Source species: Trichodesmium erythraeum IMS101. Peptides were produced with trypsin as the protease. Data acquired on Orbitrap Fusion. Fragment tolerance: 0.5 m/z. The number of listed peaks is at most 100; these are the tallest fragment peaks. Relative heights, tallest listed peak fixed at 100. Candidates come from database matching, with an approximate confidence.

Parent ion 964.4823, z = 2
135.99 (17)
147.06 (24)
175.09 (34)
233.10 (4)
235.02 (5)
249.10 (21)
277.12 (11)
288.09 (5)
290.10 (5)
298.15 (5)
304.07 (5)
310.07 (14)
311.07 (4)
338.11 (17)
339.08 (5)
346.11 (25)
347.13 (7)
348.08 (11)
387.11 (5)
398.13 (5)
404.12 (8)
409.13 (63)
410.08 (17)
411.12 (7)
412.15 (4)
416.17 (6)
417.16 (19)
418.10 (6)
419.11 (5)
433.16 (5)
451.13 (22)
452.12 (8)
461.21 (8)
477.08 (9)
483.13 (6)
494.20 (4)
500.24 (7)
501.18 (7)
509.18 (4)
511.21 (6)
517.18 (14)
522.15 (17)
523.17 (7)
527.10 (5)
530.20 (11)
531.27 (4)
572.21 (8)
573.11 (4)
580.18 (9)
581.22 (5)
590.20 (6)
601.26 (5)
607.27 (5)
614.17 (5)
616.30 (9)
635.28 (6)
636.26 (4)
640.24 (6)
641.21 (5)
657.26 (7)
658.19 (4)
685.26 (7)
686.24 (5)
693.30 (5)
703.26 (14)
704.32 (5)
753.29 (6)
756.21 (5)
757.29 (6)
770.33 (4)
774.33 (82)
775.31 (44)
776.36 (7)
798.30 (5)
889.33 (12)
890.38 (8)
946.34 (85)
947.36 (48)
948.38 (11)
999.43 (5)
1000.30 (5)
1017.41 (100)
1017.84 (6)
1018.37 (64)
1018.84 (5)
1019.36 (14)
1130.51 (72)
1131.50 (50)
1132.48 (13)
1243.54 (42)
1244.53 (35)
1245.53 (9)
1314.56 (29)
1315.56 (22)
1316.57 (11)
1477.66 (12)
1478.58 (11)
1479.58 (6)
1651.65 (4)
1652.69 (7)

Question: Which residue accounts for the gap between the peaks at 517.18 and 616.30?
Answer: Subtraction gives 99.12, which matches the residue mass of valine (V) (99.07).

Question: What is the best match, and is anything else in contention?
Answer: YIC[Propionamide]YALLAGDASVLNDR
Probability: 90%

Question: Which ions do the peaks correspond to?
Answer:
m/z 1017.41: y10
m/z 946.34: y9
m/z 774.33: y7
m/z 1130.51: y11
m/z 1131.50: y11 13C
m/z 947.36: y9 13C
m/z 775.31: y7 13C
m/z 1243.54: y12
m/z 1244.53: y12 13C
m/z 175.09: y1
m/z 1314.56: y13
m/z 1315.56: y13 13C
m/z 451.13: b3
m/z 249.10: a2
m/z 517.18: y4
m/z 703.26: y6
m/z 889.33: y8
m/z 1477.66: y14
m/z 1478.58: y14 13C
m/z 277.12: b2
m/z 616.30: y5
m/z 890.38: y8 13C
m/z 452.12: b3 13C
m/z 404.12: y3
m/z 657.26: a5
m/z 757.29: y7-NH3
m/z 704.32: y6 13C
m/z 387.11: y3-NH3
m/z 290.10: y2
m/z 433.16: b3-H2O
m/z 1000.30: y10-NH3
m/z 614.17: b4
m/z 798.30: b6
m/z 999.43: y10-H2O
m/z 509.18: y10++
m/z 770.33: a6
m/z 1651.65: y15